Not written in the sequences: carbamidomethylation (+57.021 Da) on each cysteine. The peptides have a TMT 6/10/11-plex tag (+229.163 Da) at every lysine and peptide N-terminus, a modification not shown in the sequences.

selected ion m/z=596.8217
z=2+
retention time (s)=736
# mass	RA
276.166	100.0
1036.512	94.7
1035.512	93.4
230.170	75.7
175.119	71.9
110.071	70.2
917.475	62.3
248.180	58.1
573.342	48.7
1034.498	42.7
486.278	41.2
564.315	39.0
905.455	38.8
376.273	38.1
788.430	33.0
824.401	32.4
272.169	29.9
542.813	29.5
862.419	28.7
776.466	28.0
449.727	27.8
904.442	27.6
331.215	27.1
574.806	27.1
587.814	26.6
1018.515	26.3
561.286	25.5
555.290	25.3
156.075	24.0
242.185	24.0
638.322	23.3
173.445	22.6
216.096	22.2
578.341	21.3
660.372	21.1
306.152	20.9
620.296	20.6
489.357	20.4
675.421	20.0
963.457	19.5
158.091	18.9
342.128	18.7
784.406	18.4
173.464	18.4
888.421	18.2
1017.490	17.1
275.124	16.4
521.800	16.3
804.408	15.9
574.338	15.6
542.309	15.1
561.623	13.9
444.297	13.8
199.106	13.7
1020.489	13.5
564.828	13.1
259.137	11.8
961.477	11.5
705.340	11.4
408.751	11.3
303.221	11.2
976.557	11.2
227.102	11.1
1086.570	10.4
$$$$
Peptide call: TLESQETR 99%
Modified residues: only the fixed ones; Formula: C46[13C]4H86N13[15N]O19; Calculated monoisotopic mass: 1191.6298 Da; Mass error: -0.8 ppm; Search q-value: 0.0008; Order not shown by the fragments: none
Fragment matches:
m/z 175.119: y_1
m/z 276.166: y_2
m/z 620.296: y_5
m/z 862.419: y_7
m/z 331.215: b_1
m/z 444.297: b_2
m/z 573.342: b_3
m/z 660.372: b_4
m/z 788.430: b_5
m/z 917.475: b_6
m/z 1018.515: b_7
m/z 158.091: y_1-NH3
m/z 259.137: y_2-NH3
m/z 303.221: a_1
m/z 587.814: parent-H2O^2+
m/z 230.170: tag ion

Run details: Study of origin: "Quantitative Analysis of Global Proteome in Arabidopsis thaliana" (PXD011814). The sample derives from Arabidopsis thaliana. Experimental condition: material: seedling. Protease used: trypsin. The instrument was Q Exactive, and the fragmentation method was HCD.